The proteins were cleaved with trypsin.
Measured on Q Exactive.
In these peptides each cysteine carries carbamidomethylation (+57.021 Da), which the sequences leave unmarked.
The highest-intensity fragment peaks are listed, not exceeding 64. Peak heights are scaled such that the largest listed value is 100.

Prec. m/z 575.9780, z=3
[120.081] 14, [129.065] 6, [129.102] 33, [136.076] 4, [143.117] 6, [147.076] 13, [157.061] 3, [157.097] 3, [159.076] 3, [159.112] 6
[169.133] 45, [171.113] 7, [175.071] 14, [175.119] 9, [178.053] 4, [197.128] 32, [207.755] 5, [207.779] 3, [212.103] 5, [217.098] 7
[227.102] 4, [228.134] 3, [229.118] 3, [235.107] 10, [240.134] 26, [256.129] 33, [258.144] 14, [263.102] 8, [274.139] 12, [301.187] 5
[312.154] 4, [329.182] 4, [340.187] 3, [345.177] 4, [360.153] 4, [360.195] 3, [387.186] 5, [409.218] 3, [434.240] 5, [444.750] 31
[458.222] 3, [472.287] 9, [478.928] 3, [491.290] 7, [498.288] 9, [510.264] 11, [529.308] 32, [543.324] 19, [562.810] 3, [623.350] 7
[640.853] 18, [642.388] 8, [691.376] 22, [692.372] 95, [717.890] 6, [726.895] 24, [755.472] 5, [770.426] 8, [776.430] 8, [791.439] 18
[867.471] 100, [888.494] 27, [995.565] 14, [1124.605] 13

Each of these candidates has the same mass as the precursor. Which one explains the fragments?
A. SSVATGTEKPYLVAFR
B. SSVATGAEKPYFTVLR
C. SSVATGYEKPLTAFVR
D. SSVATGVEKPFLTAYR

The peptide is SSVATGVEKPFLTAYR (D). b and y ion matches: 8 for A, 8 for B, 8 for C and 18 for D.

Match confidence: 99%
Labelled peaks:
- F immonium, 120.081
- int. GV-CO, 129.102
- Y immonium, 136.076
- int. VA-CO, 143.117
- a(2), 147.076
- b(2)-H2O, 157.061
- int. GV, 157.097
- int. TG, 159.076
- int. VA, 171.113
- b(2), 175.071
- y(1), 175.119
- int. VE, 229.118
- int. AY, 235.107
- int. EK-H2O, 240.134
- b(3)-H2O, 256.129
- int. EK, 258.144
- b(3), 274.139
- int. VATG, 329.182
- b(4), 345.177
- int. TGVE, 387.186
- y(3), 409.218
- y(7)++, 434.240
- y(8)++, 498.288
- y(4), 510.264
- y(9)++, 562.810
- y(5), 623.350
- y(11)++, 640.853
- y(12)++, 691.376
- y(13)-H2O++, 717.890
- y(13)++, 726.895
- y(6), 770.426
- y(14)++, 776.430
- y(7), 867.471
- y(8), 995.565
- y(9), 1124.605
Probably mixed in: FDPVYGPISR (2+), giving b(2) 263.102, b(3) 360.153, y(4) 472.287, y(5) 529.308, y(6) 692.372, y(7) 791.439, y(8) 888.494